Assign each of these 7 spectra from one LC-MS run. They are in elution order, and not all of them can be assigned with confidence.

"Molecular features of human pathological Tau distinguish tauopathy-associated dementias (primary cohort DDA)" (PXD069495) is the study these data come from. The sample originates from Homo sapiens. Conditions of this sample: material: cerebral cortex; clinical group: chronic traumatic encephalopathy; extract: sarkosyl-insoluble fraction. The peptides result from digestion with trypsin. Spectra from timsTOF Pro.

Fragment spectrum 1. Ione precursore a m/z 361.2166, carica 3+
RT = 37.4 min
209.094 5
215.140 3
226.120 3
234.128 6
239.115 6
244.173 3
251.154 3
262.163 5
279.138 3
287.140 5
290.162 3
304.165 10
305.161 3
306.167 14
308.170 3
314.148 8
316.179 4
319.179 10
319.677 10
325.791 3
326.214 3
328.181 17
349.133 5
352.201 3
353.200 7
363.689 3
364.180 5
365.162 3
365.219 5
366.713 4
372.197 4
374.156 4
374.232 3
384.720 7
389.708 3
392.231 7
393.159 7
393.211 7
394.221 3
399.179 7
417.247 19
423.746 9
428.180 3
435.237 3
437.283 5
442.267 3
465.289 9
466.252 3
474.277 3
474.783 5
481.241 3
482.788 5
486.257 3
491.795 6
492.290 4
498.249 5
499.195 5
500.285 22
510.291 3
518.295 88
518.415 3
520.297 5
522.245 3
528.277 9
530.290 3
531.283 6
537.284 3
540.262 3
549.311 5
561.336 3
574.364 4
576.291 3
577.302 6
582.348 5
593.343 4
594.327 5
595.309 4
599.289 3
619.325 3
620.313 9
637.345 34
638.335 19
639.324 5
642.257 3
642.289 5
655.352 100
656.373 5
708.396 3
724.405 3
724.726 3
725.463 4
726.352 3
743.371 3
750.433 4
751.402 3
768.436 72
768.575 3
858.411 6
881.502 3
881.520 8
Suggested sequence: VTLLHTLER (99%)
Elemental formula: C48H84N14O14
Error: -1.1 ppm
Protein: Acetyl-CoA acetyltransferase, cytosolic (ACAT2, Q9BWD1)
Order not fixed by the main ion series: E8-R9
Marked peaks: 215.14 -> internal TL | 239.12 -> internal HT | 287.14 -> y(2)-NH3 | 304.17 -> y(2) | 319.18 -> y(5)-H2O++ | 328.18 -> y(5)++ | 352.20 -> internal LHT | 384.72 -> y(6)++ | 417.25 -> y(3) | 481.24 -> internal HTLE | 482.79 -> y(8)-H2O++ | 491.80 -> y(8)++ | 500.29 -> y(4)-H2O | 518.30 -> y(4) | 637.35 -> y(5)-H2O | 638.34 -> y(5)-NH3 | 655.35 -> y(5) | 750.43 -> y(6)-H2O | 751.40 -> y(6)-NH3 | 768.44 -> y(6) | 881.52 -> y(7)

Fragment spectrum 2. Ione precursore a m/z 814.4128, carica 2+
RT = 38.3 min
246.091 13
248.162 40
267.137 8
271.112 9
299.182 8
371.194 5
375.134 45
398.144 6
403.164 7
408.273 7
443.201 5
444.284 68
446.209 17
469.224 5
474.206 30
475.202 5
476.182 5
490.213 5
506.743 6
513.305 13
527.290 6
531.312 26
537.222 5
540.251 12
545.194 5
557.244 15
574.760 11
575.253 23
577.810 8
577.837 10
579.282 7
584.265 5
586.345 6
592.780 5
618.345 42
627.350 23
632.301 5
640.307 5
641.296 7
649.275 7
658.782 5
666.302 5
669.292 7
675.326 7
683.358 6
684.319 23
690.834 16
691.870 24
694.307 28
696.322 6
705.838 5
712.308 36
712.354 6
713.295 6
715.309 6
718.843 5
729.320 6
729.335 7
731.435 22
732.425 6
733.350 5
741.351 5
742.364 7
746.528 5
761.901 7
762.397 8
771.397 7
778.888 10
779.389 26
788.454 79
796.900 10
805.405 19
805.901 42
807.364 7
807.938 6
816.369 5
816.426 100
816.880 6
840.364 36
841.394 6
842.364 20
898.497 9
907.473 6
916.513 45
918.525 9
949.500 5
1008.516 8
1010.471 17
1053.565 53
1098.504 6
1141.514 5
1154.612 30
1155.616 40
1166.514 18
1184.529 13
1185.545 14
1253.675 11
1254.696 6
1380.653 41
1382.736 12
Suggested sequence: AC(pam)EVTHQGLSSPVTK (99%)
Elemental formula: C68H114N20O24S
Error: +4.6 ppm
Order not fixed by the main ion series: none
Marked peaks: 246.09 -> b(2) | 248.16 -> y(2) | 371.19 -> internal SSPV | 375.13 -> b(3) | 403.16 -> internal C(pam)EV | 444.28 -> y(4) | 446.21 -> a(4) | 474.21 -> b(4) | 513.31 -> y(5)-H2O | 527.29 -> y(10)++ | 531.31 -> y(5) | 540.25 -> b(10)-H2O++ | 557.24 -> b(5)-H2O | 575.25 -> b(5) | 577.81 -> y(11)++ | 584.27 -> b(11)-NH3++ | 592.78 -> b(11)++ | 618.35 -> y(6) | 627.35 -> y(12)++ | 632.30 -> b(12)-H2O++ | 641.30 -> b(12)++ | 683.36 -> y(13)-NH3++ | 690.83 -> b(13)++ | 691.87 -> y(13)++ | 694.31 -> b(6)-H2O | 712.31 -> b(6) | 731.44 -> y(7) | 741.35 -> b(14)++ | 778.89 -> y(14)++ | 788.45 -> y(8) | 805.41 -> parent-H2O++ | 805.90 -> parent-NH3++ | 840.36 -> b(7) | 898.50 -> y(9)-H2O | 916.51 -> y(9) | 1010.47 -> b(9) | 1053.57 -> y(10) | 1154.61 -> y(11) | 1155.62 -> y(11) 13C | 1166.51 -> b(11)-H2O | 1184.53 -> b(11) | 1253.68 -> y(12) | 1380.65 -> b(13) | 1382.74 -> y(13)

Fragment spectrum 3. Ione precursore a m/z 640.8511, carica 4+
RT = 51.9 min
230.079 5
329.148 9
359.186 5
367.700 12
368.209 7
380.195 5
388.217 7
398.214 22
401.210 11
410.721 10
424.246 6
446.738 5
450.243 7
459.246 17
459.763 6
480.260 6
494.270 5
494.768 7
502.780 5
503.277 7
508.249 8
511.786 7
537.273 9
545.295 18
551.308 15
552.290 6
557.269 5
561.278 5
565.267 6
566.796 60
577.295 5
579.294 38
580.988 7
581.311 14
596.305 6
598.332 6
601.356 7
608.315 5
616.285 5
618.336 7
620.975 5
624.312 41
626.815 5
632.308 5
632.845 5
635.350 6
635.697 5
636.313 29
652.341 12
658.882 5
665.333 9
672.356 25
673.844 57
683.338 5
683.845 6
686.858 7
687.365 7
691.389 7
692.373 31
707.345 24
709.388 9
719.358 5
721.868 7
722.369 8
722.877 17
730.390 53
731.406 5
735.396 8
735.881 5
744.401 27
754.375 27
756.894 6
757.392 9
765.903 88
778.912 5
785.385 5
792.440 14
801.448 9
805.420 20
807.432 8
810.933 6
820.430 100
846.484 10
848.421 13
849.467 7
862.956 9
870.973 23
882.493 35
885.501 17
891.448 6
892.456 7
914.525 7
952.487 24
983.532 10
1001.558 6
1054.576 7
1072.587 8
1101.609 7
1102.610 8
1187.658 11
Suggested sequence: LAAGHELQPLAIVDQ(deam)RPSSRASSR (45%); or LAAGHELQPLAIVDQRPSSR(cit)ASSR (30%)
These differ only in where the modification sits.
Marked peaks for the first candidate: 380.20 -> internal HEL | 410.72 -> b(8)++ | 450.24 -> b(5) | 459.25 -> b(9)++ | 508.25 -> internal HELQ | 551.31 -> b(11)++ | 561.28 -> b(6)-H2O | 566.80 -> y(10)++ | 579.29 -> b(6) | 580.99 -> y(16)+++ | 624.31 -> y(11)++ | 665.33 -> y(12)-NH3++ | 673.84 -> y(12)++ | 692.37 -> b(7) | 721.87 -> y(13)-NH3++ | 722.37 -> y(13)-NH3++ 13C | 730.39 -> y(13)++ | 756.89 -> y(14)-H2O++ | 757.39 -> y(14)-NH3++ | 765.90 -> y(14)++ | 792.44 -> a(8) | 820.43 -> b(8) | 870.97 -> y(16)++ | 1101.61 -> b(11) | 1102.61 -> b(11) 13C

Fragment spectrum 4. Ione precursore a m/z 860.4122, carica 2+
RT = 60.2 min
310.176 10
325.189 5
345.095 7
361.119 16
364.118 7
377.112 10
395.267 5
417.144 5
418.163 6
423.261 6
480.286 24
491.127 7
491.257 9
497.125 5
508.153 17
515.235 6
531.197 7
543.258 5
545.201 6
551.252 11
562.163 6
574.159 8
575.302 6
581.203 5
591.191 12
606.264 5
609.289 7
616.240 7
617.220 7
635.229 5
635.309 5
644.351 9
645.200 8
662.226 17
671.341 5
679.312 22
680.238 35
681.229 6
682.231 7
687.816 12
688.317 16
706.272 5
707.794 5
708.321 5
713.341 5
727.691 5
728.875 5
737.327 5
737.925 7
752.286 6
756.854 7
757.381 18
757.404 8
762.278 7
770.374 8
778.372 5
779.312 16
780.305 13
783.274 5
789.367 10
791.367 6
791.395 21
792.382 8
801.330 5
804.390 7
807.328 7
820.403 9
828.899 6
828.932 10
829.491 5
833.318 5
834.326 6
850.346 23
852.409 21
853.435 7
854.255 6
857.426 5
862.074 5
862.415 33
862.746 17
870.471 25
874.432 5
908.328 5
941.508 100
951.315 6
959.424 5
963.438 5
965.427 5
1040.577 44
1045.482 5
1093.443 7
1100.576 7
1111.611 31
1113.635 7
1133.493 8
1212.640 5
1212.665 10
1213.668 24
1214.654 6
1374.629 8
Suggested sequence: MNDM(ox)TAVALNYGIYK (80%); or M(ox)NDMTAVALNYGIYK (20%)
These differ only in where the modification sits.
Protein: Heat shock protein 105 kDa (HSPH1, Q92598)
Marked peaks for the first candidate: 310.18 -> y(2) | 361.12 -> b(3) | 364.12 -> internal DM(ox)T | 377.11 -> internal NDM(ox) | 423.26 -> y(3) | 480.29 -> y(4) | 491.13 -> b(4)-NH3 | 508.15 -> b(4) | 545.20 -> b(5)-CH4SO | 591.19 -> b(5)-H2O | 616.24 -> b(6)-CH4SO | 662.23 -> b(6)-H2O | 671.34 -> y(12)-H2O++ | 680.24 -> b(6) | 757.38 -> y(6) | 762.28 -> b(7)-NH3 | 779.31 -> b(7) | 833.32 -> b(8)-NH3 | 850.35 -> b(8) | 853.44 -> y(7)-NH3 | 870.47 -> y(7) | 941.51 -> y(8) | 963.44 -> b(9) | 1040.58 -> y(9) | 1111.61 -> y(10) | 1212.67 -> y(11)

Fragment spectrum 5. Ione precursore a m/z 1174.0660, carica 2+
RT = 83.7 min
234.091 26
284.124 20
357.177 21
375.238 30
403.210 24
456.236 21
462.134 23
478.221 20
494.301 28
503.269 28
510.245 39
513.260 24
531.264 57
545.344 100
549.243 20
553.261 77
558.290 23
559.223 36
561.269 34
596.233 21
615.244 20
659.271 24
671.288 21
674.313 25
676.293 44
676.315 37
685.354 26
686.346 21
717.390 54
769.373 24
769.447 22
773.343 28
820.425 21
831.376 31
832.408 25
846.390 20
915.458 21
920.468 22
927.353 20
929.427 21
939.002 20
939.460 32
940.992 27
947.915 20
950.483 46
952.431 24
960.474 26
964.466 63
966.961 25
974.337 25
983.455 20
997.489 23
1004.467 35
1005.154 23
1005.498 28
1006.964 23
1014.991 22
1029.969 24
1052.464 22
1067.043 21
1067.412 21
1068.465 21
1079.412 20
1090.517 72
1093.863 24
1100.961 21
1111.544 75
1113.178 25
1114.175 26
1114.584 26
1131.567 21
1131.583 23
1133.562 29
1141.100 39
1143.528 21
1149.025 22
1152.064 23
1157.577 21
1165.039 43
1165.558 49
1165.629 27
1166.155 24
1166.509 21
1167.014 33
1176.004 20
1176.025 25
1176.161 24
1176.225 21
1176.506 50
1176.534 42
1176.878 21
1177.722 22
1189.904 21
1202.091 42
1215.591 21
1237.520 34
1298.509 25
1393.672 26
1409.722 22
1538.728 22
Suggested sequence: APGEPTPASFFIGDQN(deam)GDAVLSR (60%)
Marked peaks: 375.24 -> y(3) | 545.34 -> y(5) | 553.26 -> b(6) | 717.39 -> y(7) | 832.41 -> y(8) | 939.46 -> y(18)-H2O++ | 960.47 -> y(9) | 1165.04 -> parent-H2O++ | 1165.56 -> parent-NH3++ | 1215.59 -> b(12)

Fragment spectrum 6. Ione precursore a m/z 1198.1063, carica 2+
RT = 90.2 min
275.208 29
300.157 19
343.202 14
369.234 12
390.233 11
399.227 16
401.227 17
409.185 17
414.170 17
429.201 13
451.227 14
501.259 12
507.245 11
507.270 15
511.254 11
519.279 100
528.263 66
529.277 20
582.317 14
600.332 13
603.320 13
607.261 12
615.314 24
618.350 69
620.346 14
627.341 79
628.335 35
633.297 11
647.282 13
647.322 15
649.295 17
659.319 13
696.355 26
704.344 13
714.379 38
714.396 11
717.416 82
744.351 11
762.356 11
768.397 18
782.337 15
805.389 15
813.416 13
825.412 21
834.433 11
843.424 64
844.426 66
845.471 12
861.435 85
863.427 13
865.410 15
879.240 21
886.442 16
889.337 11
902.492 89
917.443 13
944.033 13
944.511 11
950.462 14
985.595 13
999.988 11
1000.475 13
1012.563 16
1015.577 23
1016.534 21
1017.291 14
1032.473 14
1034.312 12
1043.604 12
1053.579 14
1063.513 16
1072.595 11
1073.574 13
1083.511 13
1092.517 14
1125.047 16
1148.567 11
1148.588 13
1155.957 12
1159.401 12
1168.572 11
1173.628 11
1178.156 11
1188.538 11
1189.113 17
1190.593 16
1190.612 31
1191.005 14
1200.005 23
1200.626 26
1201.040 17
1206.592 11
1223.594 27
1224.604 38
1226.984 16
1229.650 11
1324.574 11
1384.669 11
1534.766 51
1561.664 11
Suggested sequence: VLGEEVSFPLTGC(triox)LGQVVEDKK (90%)
Elemental formula: C104H171N25O37S
Error: -0.3 ppm
Protein: cGMP-dependent 3',5'-cyclic phosphodiesterase (PDE2A, O00408)
Order not fixed by the main ion series: L2-G3, P9-T11
Marked peaks: 275.21 -> y(2) | 300.16 -> internal LGE | 390.23 -> y(3) | 399.23 -> b(4) | 501.26 -> y(4)-H2O | 519.28 -> y(4) | 528.26 -> b(5) | 600.33 -> y(5)-H2O | 618.35 -> y(5) | 627.34 -> b(6) | 696.36 -> b(7)-H2O | 714.38 -> b(7) | 717.42 -> y(6) | 843.42 -> b(8)-H2O | 844.43 -> b(8)-H2O 13C | 845.47 -> y(7) | 861.44 -> b(8) | 902.49 -> y(8) | 1015.58 -> y(9) | 1053.58 -> b(10)-H2O | 1063.51 -> y(19)++ | 1083.51 -> y(20)-NH3++ | 1125.05 -> b(21)++ | 1148.57 -> y(21)++ | 1189.11 -> parent-H2O++ | 1223.59 -> y(11) | 1224.60 -> y(11) 13C | 1229.65 -> b(12) | 1534.77 -> y(14)

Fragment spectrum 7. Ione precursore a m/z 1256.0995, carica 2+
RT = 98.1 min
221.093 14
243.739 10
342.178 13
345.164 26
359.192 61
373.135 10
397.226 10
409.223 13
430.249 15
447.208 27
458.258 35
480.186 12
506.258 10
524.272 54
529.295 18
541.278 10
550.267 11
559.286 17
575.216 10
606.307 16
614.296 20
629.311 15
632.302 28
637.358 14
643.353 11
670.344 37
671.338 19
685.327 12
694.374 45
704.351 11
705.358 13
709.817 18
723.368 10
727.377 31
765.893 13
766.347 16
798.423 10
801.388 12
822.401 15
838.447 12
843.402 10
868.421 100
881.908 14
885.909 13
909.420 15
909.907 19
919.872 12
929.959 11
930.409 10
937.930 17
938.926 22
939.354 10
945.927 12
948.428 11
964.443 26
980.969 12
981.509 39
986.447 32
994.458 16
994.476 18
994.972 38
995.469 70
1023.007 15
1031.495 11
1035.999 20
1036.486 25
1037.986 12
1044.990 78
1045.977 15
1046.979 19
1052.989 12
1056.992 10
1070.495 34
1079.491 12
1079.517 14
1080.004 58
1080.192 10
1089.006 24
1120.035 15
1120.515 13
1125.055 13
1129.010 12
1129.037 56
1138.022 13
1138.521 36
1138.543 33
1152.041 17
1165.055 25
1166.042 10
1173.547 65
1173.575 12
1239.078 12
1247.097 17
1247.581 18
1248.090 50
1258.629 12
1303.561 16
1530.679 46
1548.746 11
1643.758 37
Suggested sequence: ADQELLMYSHDNIIC(pam)GITSVAF (99%)
Elemental formula: C110H171N27O36S2
Error: +0.9 ppm
Protein: Guanine nucleotide-binding protein G(I)/G(S)/G(T) subunit beta-2 (GNB2, P62879)
Order not fixed by the main ion series: A1-L6, S9-D11, N12-I13, S19-V20
Marked peaks: 359.19 -> internal GITS | 373.14 -> internal DQE | 506.26 -> y(5)-H2O | 524.27 -> y(5) | 637.36 -> y(6) | 670.34 -> b(6) | 694.37 -> y(7) | 801.39 -> b(7) | 822.40 -> b(14)++ | 868.42 -> y(8) | 909.42 -> b(15)++ | 937.93 -> b(16)++ | 964.44 -> b(8) | 981.51 -> y(9) | 994.46 -> b(17)++ | 1036.00 -> b(18)-H2O++ | 1036.49 -> b(18)-NH3++ | 1044.99 -> b(18)++ | 1079.49 -> b(19)-H2O++ | 1080.00 -> b(19)-NH3++ | 1129.04 -> b(20)-H2O++ | 1138.02 -> b(20)++ | 1165.06 -> b(21)-NH3++ | 1173.55 -> b(21)++ | 1247.10 -> parent-H2O++ | 1247.58 -> parent-NH3++ | 1248.09 -> parent-NH3++ 13C | 1303.56 -> b(11) | 1530.68 -> b(13) | 1643.76 -> b(14)